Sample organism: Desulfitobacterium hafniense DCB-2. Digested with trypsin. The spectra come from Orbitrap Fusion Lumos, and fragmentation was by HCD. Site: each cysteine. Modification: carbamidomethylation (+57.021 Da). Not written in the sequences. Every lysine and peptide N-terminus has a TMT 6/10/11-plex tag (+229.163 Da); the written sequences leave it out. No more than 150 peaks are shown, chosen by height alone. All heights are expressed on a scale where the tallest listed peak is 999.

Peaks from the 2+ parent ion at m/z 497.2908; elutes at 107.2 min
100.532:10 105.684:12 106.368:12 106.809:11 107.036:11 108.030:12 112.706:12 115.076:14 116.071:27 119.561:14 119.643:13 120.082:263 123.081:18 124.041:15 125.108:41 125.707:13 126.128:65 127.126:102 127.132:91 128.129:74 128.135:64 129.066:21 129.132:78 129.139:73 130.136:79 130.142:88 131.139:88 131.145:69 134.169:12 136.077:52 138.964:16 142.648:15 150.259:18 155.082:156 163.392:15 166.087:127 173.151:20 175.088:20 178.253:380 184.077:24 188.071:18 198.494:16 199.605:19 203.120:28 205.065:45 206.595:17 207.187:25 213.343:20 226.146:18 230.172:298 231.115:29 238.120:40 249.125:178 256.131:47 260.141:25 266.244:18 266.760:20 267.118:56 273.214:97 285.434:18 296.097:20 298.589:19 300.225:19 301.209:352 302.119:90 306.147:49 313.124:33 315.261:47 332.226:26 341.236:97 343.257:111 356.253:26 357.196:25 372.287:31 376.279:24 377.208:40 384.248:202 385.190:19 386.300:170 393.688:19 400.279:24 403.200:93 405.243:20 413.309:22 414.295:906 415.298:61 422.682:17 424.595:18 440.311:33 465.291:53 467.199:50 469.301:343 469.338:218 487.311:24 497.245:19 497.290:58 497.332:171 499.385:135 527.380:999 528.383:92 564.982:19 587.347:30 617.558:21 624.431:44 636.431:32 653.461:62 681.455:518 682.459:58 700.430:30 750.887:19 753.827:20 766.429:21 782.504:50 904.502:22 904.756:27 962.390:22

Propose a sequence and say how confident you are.
#1 ALLPGM[Oxidation]F: 98%

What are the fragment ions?
120.082 → Imm-F
126.128 → reporter ion
127.126 → reporter ion
127.132 → reporter ion
128.129 → reporter ion
128.135 → reporter ion
129.132 → reporter ion
129.139 → reporter ion
130.136 → reporter ion
130.142 → reporter ion
131.139 → reporter ion
131.145 → reporter ion
155.082 → internal-PG
166.087 → y1
205.065 → internal-GM[Oxidation]
230.172 → intact tag
249.125 → y2-CH4SO
273.214 → a1
301.209 → b1
302.119 → internal-PGM[Oxidation]
306.147 → y3-CH4SO
313.124 → y2
386.300 → a2
403.200 → y4-CH4SO
414.295 → b2
415.298 → b2 iso1
465.291 → precursor-CH4SO 2+
467.199 → y4
497.290 → precursor 2+
499.385 → a3
527.380 → b3
528.383 → b3 iso1
624.431 → b4
653.461 → a5
681.455 → b5
682.459 → b5 iso1

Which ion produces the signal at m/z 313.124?
m/z: 313.124 | Ion: y2 | Description: the last 2 residues (MF), charge 1+

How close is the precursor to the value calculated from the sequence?
The mass error is +10.3 ppm, as the calculated m/z is 497.2857.

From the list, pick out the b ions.
b1, b2, b3, b4 and b5.